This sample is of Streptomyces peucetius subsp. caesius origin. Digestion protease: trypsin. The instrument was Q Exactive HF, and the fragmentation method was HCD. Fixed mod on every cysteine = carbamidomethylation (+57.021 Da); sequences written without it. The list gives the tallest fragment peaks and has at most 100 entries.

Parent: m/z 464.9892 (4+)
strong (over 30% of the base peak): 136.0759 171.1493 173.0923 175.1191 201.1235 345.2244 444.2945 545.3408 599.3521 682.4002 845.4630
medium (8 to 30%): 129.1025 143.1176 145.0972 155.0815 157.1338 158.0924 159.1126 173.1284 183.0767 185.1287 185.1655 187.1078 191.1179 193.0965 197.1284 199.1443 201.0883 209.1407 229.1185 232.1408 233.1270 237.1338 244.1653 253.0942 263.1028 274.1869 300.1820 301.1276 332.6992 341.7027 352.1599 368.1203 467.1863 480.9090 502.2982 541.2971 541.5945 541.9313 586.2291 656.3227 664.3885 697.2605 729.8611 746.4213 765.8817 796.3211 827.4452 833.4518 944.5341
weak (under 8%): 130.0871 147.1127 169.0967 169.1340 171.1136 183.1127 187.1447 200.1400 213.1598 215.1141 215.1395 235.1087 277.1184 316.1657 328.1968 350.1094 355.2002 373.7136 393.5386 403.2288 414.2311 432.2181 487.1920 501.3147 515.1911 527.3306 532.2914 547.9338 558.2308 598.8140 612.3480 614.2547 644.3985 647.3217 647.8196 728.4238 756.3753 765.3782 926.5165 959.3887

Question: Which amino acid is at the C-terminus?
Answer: Arginine, i.e. R.

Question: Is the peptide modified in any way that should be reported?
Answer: Nope.

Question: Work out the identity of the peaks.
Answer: 175.1191 y1 +R | 232.1408 y2 +G | 345.2244 y3 +I | 444.2945 y4 +V | 545.3408 y5 +T | 682.4002 y6 +H | 341.7027 y6 2+ | 845.4630 y7 +Y | 944.5341 y8 +V | 541.2971 y9 2+ +H | 598.8140 y10 2+ +D | 656.3227 y11 2+ +D | 729.8611 y12 2+ +F | 765.3782 y13 2+ +A | 199.1443 b2 +VV | 158.0924 y1-NH3 | 215.1141 y2-NH3 | 328.1968 y3-NH3 | 527.3306 y5-H2O | 664.3885 y6-H2O | 332.6992 y6-H2O 2+ | 827.4452 y7-H2O | 414.2311 y7-H2O 2+ | 926.5165 y8-H2O | 532.2914 y9-H2O 2+ | 647.3217 y11-H2O 2+ | 647.8196 y11-NH3 2+ | 756.3753 y13-H2O 2+ | 171.1493 a2 | 143.1176 internal-IG-CO | 171.1136 internal-IG | 173.0923 internal-EA-CO | 173.1284 internal-TV-CO | 183.0767 internal-EA-H2O | 183.1127 internal-TV-H2O | 185.1655 internal-VI-CO | 201.0883 internal-EA | 201.1235 internal-TV | 209.1407 internal-HV-CO | 213.1598 internal-VI | 229.1185 internal-VE | 235.1087 internal-FD-CO | 237.1338 internal-HV | 253.0942 internal-DH | 263.1028 internal-FD | 301.1276 internal-YH | 352.1599 internal-DHV | 368.1203 internal-DDH | 467.1863 internal-DDHV | 515.1911 internal-FDDH | 136.0759 imm Y | 765.8817 y13 2+ iso1

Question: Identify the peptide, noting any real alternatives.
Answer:
1. VVEAFDDHVYHTVIGR | confident, 99%

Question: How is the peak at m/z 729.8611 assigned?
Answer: The signal at m/z 729.8611 corresponds to y12 2+, namely the last 12 residues (FDDHVYHTVIGR), charge 2+.